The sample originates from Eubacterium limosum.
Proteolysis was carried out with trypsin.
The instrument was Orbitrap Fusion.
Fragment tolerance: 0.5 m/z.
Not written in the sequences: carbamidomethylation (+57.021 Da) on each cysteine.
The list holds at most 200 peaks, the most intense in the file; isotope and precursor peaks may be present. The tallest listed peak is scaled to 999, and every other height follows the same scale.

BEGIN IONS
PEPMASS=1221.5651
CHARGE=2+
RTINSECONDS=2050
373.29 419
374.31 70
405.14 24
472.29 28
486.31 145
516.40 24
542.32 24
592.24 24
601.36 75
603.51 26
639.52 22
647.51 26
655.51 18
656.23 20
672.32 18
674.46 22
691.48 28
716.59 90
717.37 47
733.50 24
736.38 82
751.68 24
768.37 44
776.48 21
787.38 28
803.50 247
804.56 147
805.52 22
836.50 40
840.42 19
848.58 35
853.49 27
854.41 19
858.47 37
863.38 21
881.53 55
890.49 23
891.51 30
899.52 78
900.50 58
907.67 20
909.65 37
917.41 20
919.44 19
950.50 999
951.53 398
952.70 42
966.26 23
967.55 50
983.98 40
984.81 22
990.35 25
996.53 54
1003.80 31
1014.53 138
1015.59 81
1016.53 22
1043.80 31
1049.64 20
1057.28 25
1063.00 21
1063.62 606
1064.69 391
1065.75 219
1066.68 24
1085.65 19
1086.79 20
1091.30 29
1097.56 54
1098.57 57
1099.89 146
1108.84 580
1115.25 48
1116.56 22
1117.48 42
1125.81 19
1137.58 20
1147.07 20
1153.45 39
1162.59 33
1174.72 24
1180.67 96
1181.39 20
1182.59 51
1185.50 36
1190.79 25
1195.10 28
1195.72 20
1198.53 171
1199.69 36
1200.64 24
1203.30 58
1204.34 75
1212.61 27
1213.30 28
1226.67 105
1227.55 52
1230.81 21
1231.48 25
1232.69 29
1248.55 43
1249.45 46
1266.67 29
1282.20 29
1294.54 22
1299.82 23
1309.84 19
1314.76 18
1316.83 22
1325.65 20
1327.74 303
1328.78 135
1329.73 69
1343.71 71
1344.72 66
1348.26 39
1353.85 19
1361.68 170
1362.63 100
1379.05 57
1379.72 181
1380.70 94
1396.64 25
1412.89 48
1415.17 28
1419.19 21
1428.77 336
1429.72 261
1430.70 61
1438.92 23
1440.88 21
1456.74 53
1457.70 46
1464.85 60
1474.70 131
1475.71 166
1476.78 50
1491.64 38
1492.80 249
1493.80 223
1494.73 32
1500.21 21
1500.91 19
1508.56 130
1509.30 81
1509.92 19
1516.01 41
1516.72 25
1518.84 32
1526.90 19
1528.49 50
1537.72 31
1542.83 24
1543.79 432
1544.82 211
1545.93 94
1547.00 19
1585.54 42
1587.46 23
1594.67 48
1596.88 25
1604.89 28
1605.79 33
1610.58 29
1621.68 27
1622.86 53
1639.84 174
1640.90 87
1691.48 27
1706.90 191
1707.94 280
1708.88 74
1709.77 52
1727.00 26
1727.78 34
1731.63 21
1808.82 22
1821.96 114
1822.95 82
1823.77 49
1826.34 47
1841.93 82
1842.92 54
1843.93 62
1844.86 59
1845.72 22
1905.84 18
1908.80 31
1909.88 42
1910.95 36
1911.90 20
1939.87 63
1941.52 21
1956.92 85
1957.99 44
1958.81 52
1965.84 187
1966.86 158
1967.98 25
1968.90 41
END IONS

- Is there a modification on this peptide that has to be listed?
  No, none.

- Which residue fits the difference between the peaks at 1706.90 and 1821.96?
  Measured gap 115.06 versus residue mass 115.03: a match to aspartate (D).

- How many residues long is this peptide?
  The peptide has 21 residues.

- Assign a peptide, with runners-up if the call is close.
  ILSYGSDYDTTYIFSDDIPEK, 99%

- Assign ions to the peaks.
  373.29 [y3], 486.31 [y4], 601.36 [y5], 716.59 [y6], 803.50 [y7], 950.50 [y8], 1063.62 [y9], 1226.67 [y10], 1327.74 [y11], 1428.77 [y12], 1543.79 [y13], 1706.90 [y14], 1821.96 [y15], 1965.84 [y17], 1108.84 [y19++], 736.38 [b7], 899.52 [b8], 1014.53 [b9], 1379.72 [b12], 1492.80 [b13], 1639.84 [b14], 1841.93 [b16], 1956.92 [b17], 516.40 [b5-H2O], 881.53 [b8-H2O], 996.53 [b9-H2O], 1097.56 [b10-H2O], 1198.53 [b11-H2O], 1361.68 [b12-H2O], 1474.70 [b13-H2O], 374.31 [y3 13C], 804.56 [y7 13C], 900.50 [b8 13C], 951.53 [y8 13C], 1015.59 [b9 13C], 1064.69 [y9 13C], 1199.69 [b11-H2O 13C], 1227.55 [y10 13C], 1328.78 [y11 13C], 1362.63 [b12-H2O 13C], 1380.70 [b12 13C], 1429.72 [y12 13C], 1493.80 [b13 13C], 1544.82 [y13 13C], 1640.90 [b14 13C], 1822.95 [y15 13C], 1842.92 [b16 13C], 1957.99 [b17 13C], 1966.86 [y17 13C]

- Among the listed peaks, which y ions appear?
  y3, y4, y5, y6, y7, y8, y9, y10, y11, y12, y13, y14, y15, y17 and y19.

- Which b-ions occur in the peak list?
  b7, b8, b9, b12, b13, b14, b16 and b17.

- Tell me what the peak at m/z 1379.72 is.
  Peak at m/z 1379.72, assigned b12: the first 12 residues (ILSYGSDYDTTY), charge 1+.